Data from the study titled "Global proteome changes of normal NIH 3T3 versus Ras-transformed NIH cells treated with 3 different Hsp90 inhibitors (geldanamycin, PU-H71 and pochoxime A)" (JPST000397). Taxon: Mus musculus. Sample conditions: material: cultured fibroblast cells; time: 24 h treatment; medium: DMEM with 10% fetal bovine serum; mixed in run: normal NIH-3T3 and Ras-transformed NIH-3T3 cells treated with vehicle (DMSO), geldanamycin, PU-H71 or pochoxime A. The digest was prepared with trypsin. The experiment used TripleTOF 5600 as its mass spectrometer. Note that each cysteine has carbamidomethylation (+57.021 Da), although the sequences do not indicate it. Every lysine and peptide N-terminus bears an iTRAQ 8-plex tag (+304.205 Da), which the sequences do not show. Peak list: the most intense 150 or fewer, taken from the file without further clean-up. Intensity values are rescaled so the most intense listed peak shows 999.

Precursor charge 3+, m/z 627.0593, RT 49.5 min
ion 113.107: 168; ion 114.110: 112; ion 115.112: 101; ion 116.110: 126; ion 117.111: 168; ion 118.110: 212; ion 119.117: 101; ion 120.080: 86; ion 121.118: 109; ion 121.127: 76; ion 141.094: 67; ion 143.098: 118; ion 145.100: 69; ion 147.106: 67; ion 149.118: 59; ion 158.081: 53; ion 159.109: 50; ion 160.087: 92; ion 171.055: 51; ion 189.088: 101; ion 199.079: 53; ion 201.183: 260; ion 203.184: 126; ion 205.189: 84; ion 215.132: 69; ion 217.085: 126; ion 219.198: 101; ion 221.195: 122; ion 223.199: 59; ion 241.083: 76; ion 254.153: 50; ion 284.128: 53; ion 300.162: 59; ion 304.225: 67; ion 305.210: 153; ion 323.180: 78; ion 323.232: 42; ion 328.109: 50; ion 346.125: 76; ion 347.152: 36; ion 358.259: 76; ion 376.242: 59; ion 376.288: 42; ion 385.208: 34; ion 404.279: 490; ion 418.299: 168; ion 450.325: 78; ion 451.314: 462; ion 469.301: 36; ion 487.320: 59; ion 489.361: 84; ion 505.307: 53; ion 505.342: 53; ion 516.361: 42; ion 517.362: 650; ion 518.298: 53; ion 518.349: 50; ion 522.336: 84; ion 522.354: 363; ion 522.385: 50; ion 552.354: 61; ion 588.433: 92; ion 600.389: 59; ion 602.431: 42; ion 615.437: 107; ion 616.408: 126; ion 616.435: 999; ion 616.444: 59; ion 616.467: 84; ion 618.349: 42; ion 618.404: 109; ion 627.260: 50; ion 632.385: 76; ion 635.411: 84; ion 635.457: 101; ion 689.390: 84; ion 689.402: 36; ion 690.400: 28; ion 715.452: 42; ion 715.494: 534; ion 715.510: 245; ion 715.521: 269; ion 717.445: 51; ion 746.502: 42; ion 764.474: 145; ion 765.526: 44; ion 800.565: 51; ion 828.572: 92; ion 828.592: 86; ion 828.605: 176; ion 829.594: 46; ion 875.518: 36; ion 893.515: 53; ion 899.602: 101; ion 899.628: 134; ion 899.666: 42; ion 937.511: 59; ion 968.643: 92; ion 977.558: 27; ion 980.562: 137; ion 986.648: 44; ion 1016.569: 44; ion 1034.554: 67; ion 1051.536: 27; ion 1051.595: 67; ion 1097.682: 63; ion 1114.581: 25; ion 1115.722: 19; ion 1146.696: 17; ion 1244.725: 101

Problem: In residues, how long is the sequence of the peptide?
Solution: A total of 12 residues.

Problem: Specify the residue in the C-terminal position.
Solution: Residue: lysine (K).

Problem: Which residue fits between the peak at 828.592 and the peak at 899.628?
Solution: That is a gap of 71.036, so it matches alanine (A) (residue mass 71.037).

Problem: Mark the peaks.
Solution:
| m/z | ion |
|---|---|
| 113.107 | reporter |
| 114.110 | reporter |
| 115.112 | reporter |
| 116.110 | reporter |
| 117.111 | reporter |
| 118.110 | reporter |
| 119.117 | reporter |
| 121.118 | reporter |
| 305.210 | tag ion |
| 346.125 | int SEE |
| 376.288 | a(1) |
| 404.279 | b(1) |
| 451.314 | y(1) |
| 489.361 | a(2) |
| 517.362 | b(2) |
| 522.354 | y(2) |
| 588.433 | a(3) |
| 616.435 | b(3) |
| 618.404 | y(3)-NH3 |
| 632.385 | y(9) 2+ |
| 715.510 | b(4) |
| 764.474 | y(4) |
| 828.592 | b(5) |
| 829.594 | b(5) M+1 |
| 875.518 | y(5)-H2O |
| 893.515 | y(5) |
| 899.628 | b(6) |
| 968.643 | b(7)-H2O |
| 980.562 | y(6) |
| 986.648 | b(7) |
| 1034.554 | y(7)-NH3 |
| 1051.595 | y(7) |
| 1097.682 | b(8)-H2O |
| 1244.725 | b(9) |

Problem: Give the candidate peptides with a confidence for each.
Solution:
1. VLVVLASEELAK (99%)

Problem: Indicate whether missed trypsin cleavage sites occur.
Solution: No.